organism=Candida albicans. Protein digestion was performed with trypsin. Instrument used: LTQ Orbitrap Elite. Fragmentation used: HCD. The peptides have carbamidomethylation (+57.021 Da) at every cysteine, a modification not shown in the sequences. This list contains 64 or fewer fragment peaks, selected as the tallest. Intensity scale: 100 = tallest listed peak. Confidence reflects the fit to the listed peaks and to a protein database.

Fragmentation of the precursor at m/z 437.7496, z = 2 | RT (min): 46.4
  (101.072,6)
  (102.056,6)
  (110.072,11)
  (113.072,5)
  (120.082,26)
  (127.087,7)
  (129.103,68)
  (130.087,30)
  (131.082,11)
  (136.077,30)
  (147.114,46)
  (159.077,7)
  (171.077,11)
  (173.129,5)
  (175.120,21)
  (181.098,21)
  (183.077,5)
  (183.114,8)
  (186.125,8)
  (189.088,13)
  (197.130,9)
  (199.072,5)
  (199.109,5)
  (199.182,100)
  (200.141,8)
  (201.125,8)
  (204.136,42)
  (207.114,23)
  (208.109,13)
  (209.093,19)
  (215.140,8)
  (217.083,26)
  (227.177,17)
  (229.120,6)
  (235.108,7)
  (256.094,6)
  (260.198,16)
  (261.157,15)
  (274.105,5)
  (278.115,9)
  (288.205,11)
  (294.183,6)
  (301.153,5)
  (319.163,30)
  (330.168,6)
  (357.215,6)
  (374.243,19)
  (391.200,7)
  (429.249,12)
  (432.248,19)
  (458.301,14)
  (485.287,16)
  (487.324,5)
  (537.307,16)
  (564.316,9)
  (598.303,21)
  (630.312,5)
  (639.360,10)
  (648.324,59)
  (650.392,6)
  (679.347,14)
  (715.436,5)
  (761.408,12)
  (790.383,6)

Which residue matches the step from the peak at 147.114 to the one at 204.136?
That is a gap of 57.022, so it matches glycine (G) (residue mass 57.021).

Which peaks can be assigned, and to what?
[(147.114, "y1 +K"), (204.136, "y2 +G"), (319.163, "y3 +D"), (432.248, "y4 +L"), (648.324, "y6 +SE"), (761.408, "y7 +I"), (227.177, "b2 +LI"), (129.103, "y1-H2O"), (130.087, "y1-NH3"), (186.125, "y2-H2O"), (301.153, "y3-H2O"), (630.312, "y6-H2O"), (199.182, "a2"), (330.168, "ISE internal"), (102.056, "E immonium")]

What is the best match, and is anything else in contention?
* LISELDGK: 99%

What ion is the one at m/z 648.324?
Peak at m/z 648.324, assigned y6: the last 6 residues (SELDGK), charge 1+.